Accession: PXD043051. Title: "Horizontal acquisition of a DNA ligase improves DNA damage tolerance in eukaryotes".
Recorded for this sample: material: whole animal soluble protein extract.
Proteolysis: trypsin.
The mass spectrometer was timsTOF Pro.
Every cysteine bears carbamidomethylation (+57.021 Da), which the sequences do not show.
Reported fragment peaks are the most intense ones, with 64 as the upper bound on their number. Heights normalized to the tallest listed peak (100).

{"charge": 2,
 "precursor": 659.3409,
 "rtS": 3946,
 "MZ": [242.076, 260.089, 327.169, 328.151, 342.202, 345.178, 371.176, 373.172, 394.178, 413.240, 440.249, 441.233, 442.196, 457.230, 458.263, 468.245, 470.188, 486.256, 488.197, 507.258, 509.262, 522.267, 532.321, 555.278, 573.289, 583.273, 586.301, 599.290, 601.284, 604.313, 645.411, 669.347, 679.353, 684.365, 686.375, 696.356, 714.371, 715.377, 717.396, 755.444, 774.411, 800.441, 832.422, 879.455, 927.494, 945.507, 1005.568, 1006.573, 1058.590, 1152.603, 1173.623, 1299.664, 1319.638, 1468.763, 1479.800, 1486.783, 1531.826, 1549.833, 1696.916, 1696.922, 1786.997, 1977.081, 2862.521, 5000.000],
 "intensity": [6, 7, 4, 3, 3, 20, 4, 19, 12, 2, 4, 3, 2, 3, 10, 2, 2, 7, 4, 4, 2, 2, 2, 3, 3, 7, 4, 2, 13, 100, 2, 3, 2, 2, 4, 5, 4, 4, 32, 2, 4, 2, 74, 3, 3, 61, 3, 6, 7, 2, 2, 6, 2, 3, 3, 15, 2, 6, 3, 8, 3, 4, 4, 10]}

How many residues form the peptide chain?
Residue count: 12.

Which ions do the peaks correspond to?
b3-H2O at 242.076, b3 at 260.089, DIL internal at 342.202, a4 at 345.178, PLC internal at 371.176, b4 at 373.172, y3 at 394.178, DILD internal at 457.230, a5 at 458.263, b5-H2O at 468.245, b5 at 486.256, y4 at 507.258, a6 at 573.289, b6-H2O at 583.273, y5-H2O at 586.301, b6 at 601.284, y5 at 604.313, a7 at 686.375, b7-H2O at 696.356, b7 at 714.371, y6 at 717.396, y7 at 832.422, y8-H2O at 927.494, y8 at 945.507, y9 at 1058.590, y10 at 1173.623

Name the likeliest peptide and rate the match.
GSDILDIPLCSK (very strong, 99%)